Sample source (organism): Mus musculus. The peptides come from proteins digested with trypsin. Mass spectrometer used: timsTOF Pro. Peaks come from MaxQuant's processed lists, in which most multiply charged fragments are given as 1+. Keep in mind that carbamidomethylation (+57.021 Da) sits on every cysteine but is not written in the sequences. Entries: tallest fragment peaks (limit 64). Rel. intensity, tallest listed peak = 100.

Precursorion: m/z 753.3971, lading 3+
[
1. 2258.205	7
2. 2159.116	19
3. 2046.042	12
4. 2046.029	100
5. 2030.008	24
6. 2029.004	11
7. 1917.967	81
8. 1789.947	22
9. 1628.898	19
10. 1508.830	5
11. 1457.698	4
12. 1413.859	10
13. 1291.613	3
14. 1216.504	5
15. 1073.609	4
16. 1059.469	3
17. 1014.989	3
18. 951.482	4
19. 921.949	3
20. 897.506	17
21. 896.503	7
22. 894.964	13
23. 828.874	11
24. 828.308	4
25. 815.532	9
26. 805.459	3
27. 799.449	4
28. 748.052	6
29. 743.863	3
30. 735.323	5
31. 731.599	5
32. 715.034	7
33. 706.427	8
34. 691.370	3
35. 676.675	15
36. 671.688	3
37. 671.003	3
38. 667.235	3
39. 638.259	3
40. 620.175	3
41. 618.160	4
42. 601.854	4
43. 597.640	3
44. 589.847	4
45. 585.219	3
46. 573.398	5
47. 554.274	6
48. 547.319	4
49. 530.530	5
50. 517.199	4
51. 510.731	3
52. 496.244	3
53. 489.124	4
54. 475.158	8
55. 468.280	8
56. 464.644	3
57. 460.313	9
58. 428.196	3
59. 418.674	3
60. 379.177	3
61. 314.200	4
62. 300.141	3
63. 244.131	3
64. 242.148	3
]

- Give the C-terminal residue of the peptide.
  Lysine (K).

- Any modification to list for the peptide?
  No, none.

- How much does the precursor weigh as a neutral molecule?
  Evaluating 3 × (m/z − 1.00728) gives 2257.169 Da.

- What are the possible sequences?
  VLQECGCPLKEEELISLLK - secure, 99%

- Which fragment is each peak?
  2046.029 y17, 1917.967 y16, 2030.008 y17-NH3 iso1, 2159.116 y18, 1628.898 y14, 894.964 y15^2, 2029.004 y17-NH3, 815.532 y7, 460.313 y4, 475.158 internal QECG, 468.280 internal PLKE, 706.427 y12^2, 573.398 y5, 1073.609 y9, 242.148 internal LQ, 428.196 internal GCPL

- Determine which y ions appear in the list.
  y4, y5, y7, y9, y12, y14, y15, y16, y17 and y18.

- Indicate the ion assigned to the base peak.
  The ion y17 accounts for m/z 2046.029: the last 17 residues (QECGCPLKEEELISLLK), charge 1+.